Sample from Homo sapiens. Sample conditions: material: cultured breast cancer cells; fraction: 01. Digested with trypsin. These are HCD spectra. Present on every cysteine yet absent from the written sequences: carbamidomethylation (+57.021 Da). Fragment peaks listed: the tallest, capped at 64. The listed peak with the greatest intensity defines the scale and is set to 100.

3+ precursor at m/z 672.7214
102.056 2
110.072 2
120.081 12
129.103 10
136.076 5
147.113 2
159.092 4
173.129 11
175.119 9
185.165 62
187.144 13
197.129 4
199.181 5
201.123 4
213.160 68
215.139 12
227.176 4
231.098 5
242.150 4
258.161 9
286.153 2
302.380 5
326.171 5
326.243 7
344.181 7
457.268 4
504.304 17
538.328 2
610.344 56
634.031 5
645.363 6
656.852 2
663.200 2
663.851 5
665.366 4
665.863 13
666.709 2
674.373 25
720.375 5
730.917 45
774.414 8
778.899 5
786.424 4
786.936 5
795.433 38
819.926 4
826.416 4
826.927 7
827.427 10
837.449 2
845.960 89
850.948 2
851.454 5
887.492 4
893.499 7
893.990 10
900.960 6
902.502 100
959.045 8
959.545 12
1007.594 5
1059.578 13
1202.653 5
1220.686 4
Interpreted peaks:
m/z 175.12: y1
m/z 1007.59: y8
m/z 504.30: y8^2
m/z 610.34: y10^2
m/z 674.37: y11^2
m/z 730.92: y12^2
m/z 795.43: y13^2
m/z 845.96: y14^2
m/z 902.50: y15^2
m/z 959.05: y16^2
m/z 213.16: b2
m/z 326.24: b3
m/z 1202.65: y10-17
m/z 665.37: y11-18^2
m/z 665.86: y11-17^2
m/z 786.42: y13-18^2
m/z 837.45: y14-17^2
m/z 893.50: y15-18^2
m/z 893.99: y15-17^2
m/z 538.33: b5-18
m/z 185.17: a2
m/z 187.14: internal LT-28
m/z 197.13: internal LT-18
m/z 199.18: internal LL-28
m/z 215.14: internal LT
m/z 227.18: internal LL
m/z 231.10: internal TE
m/z 242.15: internal LQ
m/z 326.17: internal LTE-18
m/z 344.18: internal LTE
m/z 457.27: internal LLTE
m/z 102.06: imm E
m/z 136.08: imm Y
m/z 959.55: y16^2 isotope
Proposed sequence: VLLTELQPDTTYIVRVR (almost certain, 99%)
Modifications: none
Formula: C91H154N24O27
Calculated mass: 2015.1415 Da
Mass error: +0.4 ppm
Bond coverage: 9 of 16
Protein: Ephrin type-A receptor 1 (EPHA1, P21709)
Position in protein: 501-517
Taxon: Homo sapiens